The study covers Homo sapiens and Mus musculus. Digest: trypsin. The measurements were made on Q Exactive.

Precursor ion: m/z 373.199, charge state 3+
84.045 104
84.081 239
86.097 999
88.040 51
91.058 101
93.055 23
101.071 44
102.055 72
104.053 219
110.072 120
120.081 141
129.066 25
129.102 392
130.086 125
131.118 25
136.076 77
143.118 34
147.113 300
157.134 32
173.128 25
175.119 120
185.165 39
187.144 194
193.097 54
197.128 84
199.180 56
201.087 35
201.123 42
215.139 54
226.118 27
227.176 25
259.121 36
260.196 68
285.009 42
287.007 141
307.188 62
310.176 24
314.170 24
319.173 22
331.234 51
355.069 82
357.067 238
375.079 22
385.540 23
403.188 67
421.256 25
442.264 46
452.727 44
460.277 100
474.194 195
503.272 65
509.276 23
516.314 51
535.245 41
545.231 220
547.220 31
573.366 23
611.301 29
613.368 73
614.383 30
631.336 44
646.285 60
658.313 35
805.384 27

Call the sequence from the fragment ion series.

Precursor m/z 373.199, charge 3+, neutral mass 1116.575 Da.

y series (read from the C-terminus; start 19.018, water plus a proton):
y1 147.113: +128.095 = K
y2 260.196: +113.083 = L/I
y3 331.234: +71.038 = A
y4 460.277: +129.043 = E
y5 573.366: +113.089 = L/I
From the end of the y ladder to the whole peptide (MH+): 544.22 = an unassigned stretch

b ladder (N-terminus first), start = proton (1.007):
b ion 474.194: +473.187 = an unassigned stretch
b ion 545.231: +71.037 = A
b ion 658.313: +113.082 = L/I

That gives [473.187 Da]ALEALK; these steps do not settle the rest. I and L are not distinguished.

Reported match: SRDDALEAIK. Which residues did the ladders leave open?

SRDD weighs 473.187, for the gap of 473.187.
Total: 1116.578 Da calculated, 1116.575 Da from the precursor.

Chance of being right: 99%
Fragment assignments:
m/z 147.113: y1+
m/z 260.196: y2+
m/z 331.234: y3+
m/z 460.277: y4+
m/z 573.366: y5+
m/z 474.194: b4+
m/z 545.231: b5+
m/z 658.313: b6+
m/z 129.102: y1-H2O+
m/z 130.086: y1-NH3+
m/z 442.264: y4-H2O+
m/z 314.170: int ALE
m/z 84.045: immonium E-H2O
m/z 84.081: immonium K-NH3
m/z 86.097: immonium L/I
m/z 88.040: immonium D
m/z 102.055: immonium E